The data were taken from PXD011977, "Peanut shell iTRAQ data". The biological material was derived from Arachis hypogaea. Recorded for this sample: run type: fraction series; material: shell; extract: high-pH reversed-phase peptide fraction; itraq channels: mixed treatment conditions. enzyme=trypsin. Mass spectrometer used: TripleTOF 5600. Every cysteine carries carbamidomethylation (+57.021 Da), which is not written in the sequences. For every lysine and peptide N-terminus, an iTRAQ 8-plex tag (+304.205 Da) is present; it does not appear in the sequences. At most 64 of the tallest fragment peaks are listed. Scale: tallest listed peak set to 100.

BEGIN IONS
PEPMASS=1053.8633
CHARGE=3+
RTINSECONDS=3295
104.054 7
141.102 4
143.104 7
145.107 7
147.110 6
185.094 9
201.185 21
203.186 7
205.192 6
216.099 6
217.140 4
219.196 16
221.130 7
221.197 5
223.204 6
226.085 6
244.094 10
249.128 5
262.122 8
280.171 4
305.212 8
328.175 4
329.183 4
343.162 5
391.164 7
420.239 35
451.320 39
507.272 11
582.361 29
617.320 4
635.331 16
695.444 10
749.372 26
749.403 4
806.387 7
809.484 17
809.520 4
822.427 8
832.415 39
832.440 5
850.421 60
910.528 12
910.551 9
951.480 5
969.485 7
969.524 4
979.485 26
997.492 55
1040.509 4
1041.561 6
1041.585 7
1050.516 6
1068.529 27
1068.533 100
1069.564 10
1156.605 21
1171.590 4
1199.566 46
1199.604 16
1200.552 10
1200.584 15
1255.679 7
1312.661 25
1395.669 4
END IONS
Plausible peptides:
1. DSQNTFAMLTTFNEVDMTNLMK (confidence 99%)
Molecular formula: C122[13C]14H219N33[15N]2O44S3
Calculated monoisotopic mass: 3158.5548 Da
Precursor mass error: +4.2 ppm
Explained intensity: 63%
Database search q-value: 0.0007
Marked peaks: 104.05 imm(M), 216.10 SQ internal, 226.09 NE-H2O internal, 244.09 NE internal, 305.21 cleaved tag, 329.18 TNL internal, 343.16 NEV internal, 391.16 FNE internal, 420.24 b1, 451.32 y1, 507.27 b2, 582.36 y2, 617.32 b3-H2O, 635.33 b3, 695.44 y3, 749.37 b4, 809.48 y4, 822.43 a5, 832.42 b5-H2O, 850.42 b5, 910.53 y5, 979.49 b6-H2O, 997.49 b6, 1041.59 y6, 1050.52 b7-H2O, 1068.53 b7, 1156.61 y7, 1199.57 b8, 1255.68 y8, 1312.66 b9